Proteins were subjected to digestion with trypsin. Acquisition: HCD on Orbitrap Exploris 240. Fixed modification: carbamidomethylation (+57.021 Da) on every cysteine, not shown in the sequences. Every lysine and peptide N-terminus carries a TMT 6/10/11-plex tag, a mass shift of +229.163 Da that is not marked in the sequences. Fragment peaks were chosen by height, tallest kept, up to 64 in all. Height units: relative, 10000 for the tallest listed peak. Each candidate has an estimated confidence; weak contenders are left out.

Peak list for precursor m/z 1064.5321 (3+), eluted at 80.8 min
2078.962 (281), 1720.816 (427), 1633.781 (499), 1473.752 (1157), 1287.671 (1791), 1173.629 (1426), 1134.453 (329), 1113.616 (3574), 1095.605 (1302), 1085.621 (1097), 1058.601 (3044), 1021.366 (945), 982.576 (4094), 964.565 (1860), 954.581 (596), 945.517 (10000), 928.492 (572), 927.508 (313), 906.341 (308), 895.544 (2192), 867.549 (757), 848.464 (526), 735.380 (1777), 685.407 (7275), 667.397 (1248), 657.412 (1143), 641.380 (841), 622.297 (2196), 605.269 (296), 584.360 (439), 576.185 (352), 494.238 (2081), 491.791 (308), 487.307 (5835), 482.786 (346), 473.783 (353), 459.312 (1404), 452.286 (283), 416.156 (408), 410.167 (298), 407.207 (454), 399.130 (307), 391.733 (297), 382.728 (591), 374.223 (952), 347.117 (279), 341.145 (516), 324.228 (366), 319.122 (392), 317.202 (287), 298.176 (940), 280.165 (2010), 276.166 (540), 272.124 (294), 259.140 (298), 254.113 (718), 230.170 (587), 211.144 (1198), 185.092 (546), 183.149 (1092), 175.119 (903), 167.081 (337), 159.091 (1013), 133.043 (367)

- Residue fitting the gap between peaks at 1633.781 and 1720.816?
  The gap amounts to 87.035; the matching residue is serine (S) at residue mass 87.032.

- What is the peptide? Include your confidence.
  1. SGLPTPLSMPSSSSCWNDLPLLQSMTR, 99%

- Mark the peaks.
  y1 = 175.119; y2 = 276.166; y3 = 407.207; y4 = 494.238; y5 = 622.297; y6 = 735.380; y7 = 848.464; y8 = 945.517; y9 = 1058.601; y10 = 1173.629; y11 = 1287.671; y12 = 1473.752; y13 = 1633.781; y14 = 1720.816; y18 = 2078.962; b1 = 317.202; b2 = 374.223; b3 = 487.307; b4 = 584.360; b5 = 685.407; b7 = 895.544; b8 = 982.576; b9 = 1113.616; y2-NH3 = 259.140; y5-NH3 = 605.269; y8-H2O = 927.508; y8-NH3 = 928.492; b5-H2O = 667.397; b8-H2O = 964.565; b9-H2O = 1095.605; a3 = 459.312; a5 = 657.412; a7 = 867.549; a8 = 954.581; a9 = 1085.621; internal PS-H2O = 167.081; internal LP-CO = 183.149; internal PS = 185.092; internal LP = 211.144; internal PSS-H2O = 254.113; internal PSS = 272.124; internal PLS-H2O = 280.165; internal PLS = 298.176; internal CW-CO = 319.122; internal LPL = 324.228; internal CW = 347.117; internal WND = 416.156; internal PLLQ = 452.286; internal CWND = 576.185; imm C(cam) = 133.043; imm W = 159.091; whole tag = 230.170